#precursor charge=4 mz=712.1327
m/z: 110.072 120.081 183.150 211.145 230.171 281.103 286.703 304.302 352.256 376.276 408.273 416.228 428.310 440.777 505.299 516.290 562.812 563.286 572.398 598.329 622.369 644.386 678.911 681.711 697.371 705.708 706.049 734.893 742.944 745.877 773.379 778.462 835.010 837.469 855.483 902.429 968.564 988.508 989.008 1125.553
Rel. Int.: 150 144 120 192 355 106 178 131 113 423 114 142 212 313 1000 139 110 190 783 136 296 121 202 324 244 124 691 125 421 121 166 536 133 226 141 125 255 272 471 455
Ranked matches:
* (tmt)-LK(tmt)DLEEGIQALM(ox)QELEDGSPR, probability 0.90
Formula: C116[13C]8H207N29[15N]2O42S | Monoisotopic mass: 2844.4945 Da | Precursor mass error: +2.5 ppm | Bond coverage: 9 of 20 | Source protein: Somatotropin (Gh1, P01244) | Organism: Rattus norvegicus | Neutral mass: 2844.502 Da | Order not fixed by the main ion series: L1-D3, L4-G7, M12-Q13, L15-D17, G18-R21
Ions assigned:
230.171 tag ion
408.273 b3++
416.228 y4+
622.369 b7++
678.911 b8++
742.944 b9++
773.379 y7+
778.462 b10++
835.010 b11++
902.429 y8+

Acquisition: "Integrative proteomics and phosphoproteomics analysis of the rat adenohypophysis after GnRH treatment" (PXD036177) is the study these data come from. This one is from Rattus norvegicus. Recorded for this sample: material: adenohypophysis; multiplexed conditions: negative control and GnRH (gonadorelin) treated. Proteolysis was carried out with trypsin. How were the spectra acquired? On Q Exactive HF, using HCD.